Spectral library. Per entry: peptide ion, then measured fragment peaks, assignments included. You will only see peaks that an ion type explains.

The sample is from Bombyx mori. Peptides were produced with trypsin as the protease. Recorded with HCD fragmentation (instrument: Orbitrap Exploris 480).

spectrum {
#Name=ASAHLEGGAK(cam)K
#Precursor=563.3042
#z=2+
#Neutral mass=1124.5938
# peak_mz	Relative intensity	Annotation
129.102	37	y1-H2O
130.087	18	y1-NH3
141.067	5	b2-H2O
147.113	32	y1
159.077	10	b2
181.108	12	internal AH-CO
209.103	22	internal AH
212.103	10	b3-H2O
223.156	11	internal HL-CO
251.150	18	internal HL
296.137	8	internal SAH
314.221	6	y2-H2O
322.189	6	internal AHL
332.231	26	y2
339.178	57	a4
349.165	6	b4-H2O
362.183	5	internal HLE-H2O
367.173	72	b4
380.192	4	internal HLE
403.269	5	y3
409.223	5	internal SAHL
439.748	9	y8-H2O²⁺
448.752	67	y8²⁺
452.263	25	a5
460.287	9	y4
480.257	32	b5
484.272	20	y9²⁺
517.311	46	y5
527.787	21	y10²⁺
554.299	20	p-H2O²⁺
609.301	21	b6
628.341	22	y6-H2O
646.353	72	y6
666.327	5	b7
723.339	18	b8
741.431	10	y7-H2O
759.438	100	y7
766.390	8	a9
794.380	22	b9
896.495	24	y8
967.541	7	y9
}
Estimated confidence: probable

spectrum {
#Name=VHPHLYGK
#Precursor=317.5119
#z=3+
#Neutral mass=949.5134
# peak_mz	Relative intensity	Annotation
101.108	5	imm K
110.071	100	imm H
129.102	62	y1-H2O
130.086	41	y1-NH3
136.076	37	imm Y
147.113	70	y1
186.124	14	y2-H2O
187.108	18	y2-NH3
204.134	83	y2
207.124	13	internal HP-CO
209.139	11	a2
223.157	8	internal HL-CO
235.119	57	internal HP
237.135	24	b2
251.151	14	internal HL
309.174	20	y5²⁺
348.206	7	internal PHL
357.701	16	y6²⁺
367.197	26	y3
426.232	4	y7²⁺
471.249	9	b4
480.281	16	y4
617.345	14	y5
714.400	10	y6
}
Estimated confidence: secure